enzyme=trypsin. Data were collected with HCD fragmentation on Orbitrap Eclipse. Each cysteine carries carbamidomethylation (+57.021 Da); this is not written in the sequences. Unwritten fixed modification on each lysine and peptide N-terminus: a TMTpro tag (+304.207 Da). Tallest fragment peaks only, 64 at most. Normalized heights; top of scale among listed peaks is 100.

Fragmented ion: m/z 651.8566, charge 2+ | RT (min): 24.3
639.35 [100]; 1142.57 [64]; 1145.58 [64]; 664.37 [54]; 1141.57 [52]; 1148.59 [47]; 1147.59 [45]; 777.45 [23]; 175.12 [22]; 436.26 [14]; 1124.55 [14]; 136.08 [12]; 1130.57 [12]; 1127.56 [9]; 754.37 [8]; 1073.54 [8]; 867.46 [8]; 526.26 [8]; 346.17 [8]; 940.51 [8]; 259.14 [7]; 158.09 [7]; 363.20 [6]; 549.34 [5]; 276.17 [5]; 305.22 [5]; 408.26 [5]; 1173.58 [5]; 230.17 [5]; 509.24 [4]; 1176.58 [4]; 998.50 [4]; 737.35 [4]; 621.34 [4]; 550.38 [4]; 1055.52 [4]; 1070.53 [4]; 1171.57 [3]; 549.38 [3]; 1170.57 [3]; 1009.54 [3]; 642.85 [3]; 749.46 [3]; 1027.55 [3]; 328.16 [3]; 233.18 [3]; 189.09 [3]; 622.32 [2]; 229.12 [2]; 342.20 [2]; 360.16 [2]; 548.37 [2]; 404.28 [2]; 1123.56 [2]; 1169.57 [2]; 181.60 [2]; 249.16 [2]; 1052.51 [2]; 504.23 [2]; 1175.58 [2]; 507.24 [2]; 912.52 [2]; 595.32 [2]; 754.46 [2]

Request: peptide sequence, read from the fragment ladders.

Charge 2+ and m/z 651.8566 put the neutral mass of the precursor at 1301.699 Da.

y series, reading in from the C-terminus, initial value water plus a proton (19.018):
y1 175.12: +156.10 = R
y2 276.17: +101.05 = T
y3 363.20: +87.03 = S
y4 526.26: +163.06 = Y
y5 639.35: +113.09 = L/I
y6 754.37: +115.02 = D
y7 867.46: +113.09 = L/I
What is left from the last y ion to MH+: 435.25 = M with the terminal +304.21

b ladder from the N-terminus, baseline proton = 1.007:
b1 436.26: +435.25 = M with the terminal +304.21
b2 549.34: +113.08 = L/I
b3 664.37: +115.03 = D
b4 777.45: +113.08 = L/I
b5 940.51: +163.06 = Y
b6 1027.55: +87.04 = S
Gap from the last b ion to MH+ - H2O: 257.15 = a gap, perhaps R + T

The peptide MIDIYSTR is the match, with a theoretical mass of 1301.697 Da. These steps cannot tell L from I.

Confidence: 0.99
Labelled peaks:
y1: 175.12
y2: 276.17
y3: 363.20
y4: 526.26
y5: 639.35
y6: 754.37
y7: 867.46
b1: 436.26
b2: 549.34
b3: 664.37
b4: 777.45
b5: 940.51
b6: 1027.55
y1-NH3: 158.09
y2-NH3: 259.14
y3-NH3: 346.17
y4-NH3: 509.24
y5-H2O: 621.34
y5-NH3: 622.32
y6-NH3: 737.35
b6-H2O: 1009.54
a1: 408.26
a4: 749.46
a5: 912.52
p-H2O(2+): 642.85
ST internal: 189.09
ID internal: 229.12
IDI internal: 342.20
imm. Y: 136.08
whole tag: 305.22